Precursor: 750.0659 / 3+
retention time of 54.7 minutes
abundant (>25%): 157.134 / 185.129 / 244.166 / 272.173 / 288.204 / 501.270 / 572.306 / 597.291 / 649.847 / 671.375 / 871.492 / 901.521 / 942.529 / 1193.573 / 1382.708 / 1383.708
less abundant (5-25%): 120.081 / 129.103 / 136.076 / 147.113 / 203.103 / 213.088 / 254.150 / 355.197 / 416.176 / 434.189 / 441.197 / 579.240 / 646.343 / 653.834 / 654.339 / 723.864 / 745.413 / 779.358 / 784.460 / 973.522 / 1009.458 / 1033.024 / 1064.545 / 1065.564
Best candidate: AITEAGKTYEEIASLVAEQPK, probability 0.99
Modified residues: none | Calculated monoisotopic mass: 2247.1634 Da | Mass error: +5.5 ppm | Bond coverage: 10 of 20 | From protein: Sorting nexin-9 (SNX9, Q9Y5X1) | Taxon: Homo sapiens | Residues whose order the peaks leave open: A1-I2, T3-K7, T8-E11, L15-V16, E18-Q19
Annotated peaks: y1-H2O+ (129.103) | imm. Y (136.076) | y1+ (147.113) | a2+ (157.134) | b2+ (185.129) | y2+ (244.166) | y3-NH3+ (355.197) | y4+ (501.270) | y5+ (572.306) | b11++ (597.291) | b12++ (653.834) | b12++ isotope (654.339) | b7+ (671.375) | b14-H2O++ (723.864) | y7+ (784.460) | y8+ (871.492) | y9+ (942.529) | b11+ (1193.573)

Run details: Taxonomy: Homo sapiens. Precursors were fragmented using HCD.